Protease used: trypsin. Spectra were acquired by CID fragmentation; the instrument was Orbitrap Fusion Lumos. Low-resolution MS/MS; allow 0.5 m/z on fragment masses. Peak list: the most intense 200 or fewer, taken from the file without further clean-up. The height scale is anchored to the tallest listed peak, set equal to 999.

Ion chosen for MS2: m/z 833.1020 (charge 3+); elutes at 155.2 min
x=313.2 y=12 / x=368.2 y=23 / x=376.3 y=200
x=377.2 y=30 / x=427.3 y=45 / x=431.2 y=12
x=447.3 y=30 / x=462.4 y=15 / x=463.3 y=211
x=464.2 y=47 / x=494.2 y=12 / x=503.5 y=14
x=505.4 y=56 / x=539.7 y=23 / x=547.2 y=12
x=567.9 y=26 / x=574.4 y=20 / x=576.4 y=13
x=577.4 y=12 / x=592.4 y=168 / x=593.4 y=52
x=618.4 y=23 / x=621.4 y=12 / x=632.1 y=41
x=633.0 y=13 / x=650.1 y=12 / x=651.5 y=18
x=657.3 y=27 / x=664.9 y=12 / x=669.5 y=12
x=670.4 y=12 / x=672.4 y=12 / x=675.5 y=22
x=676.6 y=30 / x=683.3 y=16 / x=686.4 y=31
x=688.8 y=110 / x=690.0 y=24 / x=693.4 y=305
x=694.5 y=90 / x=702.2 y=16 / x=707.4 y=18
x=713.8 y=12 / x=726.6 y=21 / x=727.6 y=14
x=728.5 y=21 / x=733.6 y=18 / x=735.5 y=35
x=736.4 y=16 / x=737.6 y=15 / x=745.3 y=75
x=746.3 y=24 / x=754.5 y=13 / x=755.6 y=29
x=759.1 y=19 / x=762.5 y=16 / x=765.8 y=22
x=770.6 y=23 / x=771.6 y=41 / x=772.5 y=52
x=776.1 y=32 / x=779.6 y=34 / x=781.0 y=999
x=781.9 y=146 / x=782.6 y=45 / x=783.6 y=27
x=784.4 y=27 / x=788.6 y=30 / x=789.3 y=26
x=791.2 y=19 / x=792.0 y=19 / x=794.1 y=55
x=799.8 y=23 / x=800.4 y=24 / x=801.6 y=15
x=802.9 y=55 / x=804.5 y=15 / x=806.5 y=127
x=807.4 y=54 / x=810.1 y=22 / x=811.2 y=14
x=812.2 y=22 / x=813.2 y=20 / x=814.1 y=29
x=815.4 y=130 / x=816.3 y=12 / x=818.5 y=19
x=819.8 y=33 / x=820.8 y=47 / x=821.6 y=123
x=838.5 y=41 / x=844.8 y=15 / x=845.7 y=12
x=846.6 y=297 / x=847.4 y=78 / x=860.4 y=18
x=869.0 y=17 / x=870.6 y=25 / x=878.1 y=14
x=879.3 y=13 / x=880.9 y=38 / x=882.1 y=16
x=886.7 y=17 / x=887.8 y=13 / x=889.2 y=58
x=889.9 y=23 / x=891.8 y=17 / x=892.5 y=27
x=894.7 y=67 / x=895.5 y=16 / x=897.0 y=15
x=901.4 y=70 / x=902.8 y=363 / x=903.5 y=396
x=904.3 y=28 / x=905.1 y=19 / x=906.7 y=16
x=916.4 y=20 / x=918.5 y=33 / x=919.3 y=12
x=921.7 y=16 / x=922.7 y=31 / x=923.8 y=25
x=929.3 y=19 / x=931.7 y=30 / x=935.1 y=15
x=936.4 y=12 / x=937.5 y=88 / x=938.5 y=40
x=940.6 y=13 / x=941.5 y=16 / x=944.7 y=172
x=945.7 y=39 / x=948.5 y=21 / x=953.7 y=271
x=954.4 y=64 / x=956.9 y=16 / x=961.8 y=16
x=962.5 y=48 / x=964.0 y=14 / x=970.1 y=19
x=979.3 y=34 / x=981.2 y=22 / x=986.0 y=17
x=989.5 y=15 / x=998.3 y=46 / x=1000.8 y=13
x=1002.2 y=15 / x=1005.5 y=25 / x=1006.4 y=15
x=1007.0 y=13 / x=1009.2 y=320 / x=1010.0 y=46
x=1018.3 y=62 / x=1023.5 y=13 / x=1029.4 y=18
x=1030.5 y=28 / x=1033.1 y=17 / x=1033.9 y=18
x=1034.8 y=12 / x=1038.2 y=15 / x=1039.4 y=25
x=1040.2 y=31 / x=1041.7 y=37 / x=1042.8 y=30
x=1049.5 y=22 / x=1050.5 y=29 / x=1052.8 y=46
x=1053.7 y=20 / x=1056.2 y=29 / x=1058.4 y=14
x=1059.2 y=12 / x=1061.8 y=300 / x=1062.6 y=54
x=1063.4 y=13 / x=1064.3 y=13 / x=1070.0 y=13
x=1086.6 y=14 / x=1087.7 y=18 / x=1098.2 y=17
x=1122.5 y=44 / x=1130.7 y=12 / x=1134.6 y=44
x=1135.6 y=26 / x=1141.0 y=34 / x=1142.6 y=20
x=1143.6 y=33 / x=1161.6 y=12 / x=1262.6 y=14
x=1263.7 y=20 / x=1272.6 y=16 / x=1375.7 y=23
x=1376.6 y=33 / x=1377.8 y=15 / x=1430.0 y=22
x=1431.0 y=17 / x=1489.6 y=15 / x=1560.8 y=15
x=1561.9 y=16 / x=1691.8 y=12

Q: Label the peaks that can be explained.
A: 376.3 y1 | 463.3 y2 | 464.2 y2 isotope | 592.4 y3 | 593.4 y3 isotope | 618.4 y9 2+ | 688.8 b10 2+ | 693.4 y4 | 694.5 y4 isotope | 745.3 b11 2+ | 781.0 b12 2+ | 806.5 y5 | 807.4 y5 isotope | 846.6 b13 2+ | 892.5 b6 | 902.8 b14 2+ | 937.5 y6 | 938.5 y6 isotope | 944.7 b15-H2O 2+ | 953.7 b15 2+ | 1005.5 b7 | 1006.4 b7 isotope | 1009.2 b16-H2O 2+ | 1061.8 b17 2+ | 1122.5 y8 | 1134.6 b8 | 1135.6 b8 isotope | 1375.7 b10

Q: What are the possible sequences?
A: [TMT6plex]-M[Oxidation]GLEDTLEQLNAMITESK[TMT6plex] (99%)